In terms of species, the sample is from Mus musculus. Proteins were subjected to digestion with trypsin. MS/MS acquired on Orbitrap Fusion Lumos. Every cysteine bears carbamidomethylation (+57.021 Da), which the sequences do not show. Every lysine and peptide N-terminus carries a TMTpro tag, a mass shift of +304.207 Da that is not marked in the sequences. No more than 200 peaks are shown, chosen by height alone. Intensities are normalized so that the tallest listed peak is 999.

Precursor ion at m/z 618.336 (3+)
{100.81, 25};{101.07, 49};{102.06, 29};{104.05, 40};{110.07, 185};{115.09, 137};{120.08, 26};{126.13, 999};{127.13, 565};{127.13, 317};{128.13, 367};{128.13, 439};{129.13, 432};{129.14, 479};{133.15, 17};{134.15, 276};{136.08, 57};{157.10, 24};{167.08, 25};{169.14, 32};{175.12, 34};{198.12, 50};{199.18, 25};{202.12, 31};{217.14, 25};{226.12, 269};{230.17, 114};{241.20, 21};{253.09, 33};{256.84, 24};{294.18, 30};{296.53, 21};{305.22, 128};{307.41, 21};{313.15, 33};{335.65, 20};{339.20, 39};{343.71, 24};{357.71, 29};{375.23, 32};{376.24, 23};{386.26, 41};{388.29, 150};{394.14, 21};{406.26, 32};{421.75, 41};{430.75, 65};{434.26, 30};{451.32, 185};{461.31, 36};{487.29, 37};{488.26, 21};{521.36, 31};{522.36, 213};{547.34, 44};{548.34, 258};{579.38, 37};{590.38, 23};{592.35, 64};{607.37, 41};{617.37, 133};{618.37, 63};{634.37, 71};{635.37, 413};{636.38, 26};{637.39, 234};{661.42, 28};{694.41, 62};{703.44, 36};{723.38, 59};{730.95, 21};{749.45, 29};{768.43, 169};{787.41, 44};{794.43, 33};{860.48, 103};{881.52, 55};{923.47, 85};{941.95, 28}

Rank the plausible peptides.
TWMAEVHDQK
Match confidence: high

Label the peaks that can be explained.
* 451.32 = y1
* 579.38 = y2
* 694.41 = y3
* 406.26 = b1
* 592.35 = b2
* 723.38 = b3
* 794.43 = b4
* 923.47 = b5
* 101.07 = Imm-Q
* 102.06 = Imm-E
* 104.05 = Imm-M
* 110.07 = Imm-H
* 305.22 = whole tag
* 126.13 = tag reporter
* 127.13 = tag reporter
* 127.13 = tag reporter
* 128.13 = tag reporter
* 128.13 = tag reporter
* 129.13 = tag reporter
* 129.14 = tag reporter
* 133.15 = tag reporter
* 134.15 = tag reporter

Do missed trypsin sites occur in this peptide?
None.

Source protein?
ATP-dependent RNA helicase DDX24 (Ddx24, Q9ESV0), residues 180 to 189.

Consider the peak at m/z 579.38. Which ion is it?
The m/z 579.38 peak is y2, meaning the last 2 residues (QK), charge 1+.